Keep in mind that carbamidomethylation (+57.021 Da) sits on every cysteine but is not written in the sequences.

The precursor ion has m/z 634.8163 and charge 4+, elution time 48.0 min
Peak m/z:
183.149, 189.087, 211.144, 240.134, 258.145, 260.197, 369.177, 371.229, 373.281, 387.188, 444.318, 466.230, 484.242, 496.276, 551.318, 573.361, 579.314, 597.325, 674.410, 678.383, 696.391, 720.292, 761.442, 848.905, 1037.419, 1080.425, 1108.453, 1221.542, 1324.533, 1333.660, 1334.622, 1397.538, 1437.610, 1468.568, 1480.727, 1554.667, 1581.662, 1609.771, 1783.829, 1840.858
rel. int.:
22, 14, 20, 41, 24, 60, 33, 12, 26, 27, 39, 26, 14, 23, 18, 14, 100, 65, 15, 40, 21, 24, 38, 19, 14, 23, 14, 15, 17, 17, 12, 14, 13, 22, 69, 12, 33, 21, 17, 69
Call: EKEPLVGSSEFGRDEDSTEALLK
P(correct): 0.99
Error: +0.8 ppm
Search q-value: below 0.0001
Species: Schistosoma mansoni
Order not shown by the fragments: E1-K2, G12-D16, L22-K23
Ions assigned: 183.15 internal PL-CO, 189.09 internal ST, 211.14 internal PL, 240.13 b_2-H2O, 258.15 b_2, 260.20 y_2, 369.18 b_3-H2O, 373.28 y_3, 387.19 b_3, 444.32 y_4, 466.23 b_4-H2O, 484.24 b_4, 573.36 y_5, 579.31 b_5-H2O, 597.33 b_5, 674.41 y_6, 678.38 b_6-H2O, 696.39 b_6, 761.44 y_7, 848.91 y_15²⁺, 1333.66 y_12, 1480.73 y_13, 1609.77 y_14, 1783.83 y_16, 1840.86 y_17

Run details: Organism of origin: Schistosoma mansoni. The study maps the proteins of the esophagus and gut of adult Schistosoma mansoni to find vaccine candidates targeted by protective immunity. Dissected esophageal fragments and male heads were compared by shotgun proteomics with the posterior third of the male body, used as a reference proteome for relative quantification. Conditions of this sample: material: esophageal fragment; time: adult, 45 days after mouse infection. Enzyme: trypsin.